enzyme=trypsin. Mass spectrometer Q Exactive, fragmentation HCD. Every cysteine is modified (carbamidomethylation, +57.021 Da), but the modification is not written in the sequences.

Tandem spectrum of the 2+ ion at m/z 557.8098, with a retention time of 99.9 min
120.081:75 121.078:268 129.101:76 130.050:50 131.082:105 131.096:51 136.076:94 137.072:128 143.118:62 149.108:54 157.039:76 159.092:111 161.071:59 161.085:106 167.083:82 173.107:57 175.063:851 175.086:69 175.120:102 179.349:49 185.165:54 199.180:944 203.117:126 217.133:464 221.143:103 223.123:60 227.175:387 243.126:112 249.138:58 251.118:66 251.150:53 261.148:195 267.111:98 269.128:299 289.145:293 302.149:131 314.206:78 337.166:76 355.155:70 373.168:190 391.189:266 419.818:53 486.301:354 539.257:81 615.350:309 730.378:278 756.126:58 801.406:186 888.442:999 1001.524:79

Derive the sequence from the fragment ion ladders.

Since the precursor at m/z 557.8098 has charge 2+, its neutral mass is 1113.605 Da.

y-ion series, C-terminus onward, starting at 19.018 (water plus a proton):
y1 175.120: +156.102 = R
y? 486.301: +311.181 = an unassigned stretch
y? 615.350: +129.049 = E
y? 730.378: +115.028 = D
y? 801.406: +71.028 = A
y? 888.442: +87.036 = S
y? 1001.524: +113.082 = L/I
MH+ exceeds the last y ion by 113.09, corresponding to L/I

Starting from a proton (1.007), the b series reads from the N-terminus:
b2 227.175: +226.168 = maybe L/I + L/I
b3 314.206: +87.031 = S

Partial sequence: LLSADE<311.181>R. Mass does not tell L from I, so L stands for either.

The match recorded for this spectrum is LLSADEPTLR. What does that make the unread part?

311.181 = PTL (calculated 311.185)
Calculated mass 1113.603 Da; observed 1113.605 Da.

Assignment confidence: confident, 99%
Peak labels: y1 175.120, a2 199.180, b2 227.175, b3 314.206, y4 486.301, y5 615.350, y6 730.378, y7 801.406, y8 888.442, y9 1001.524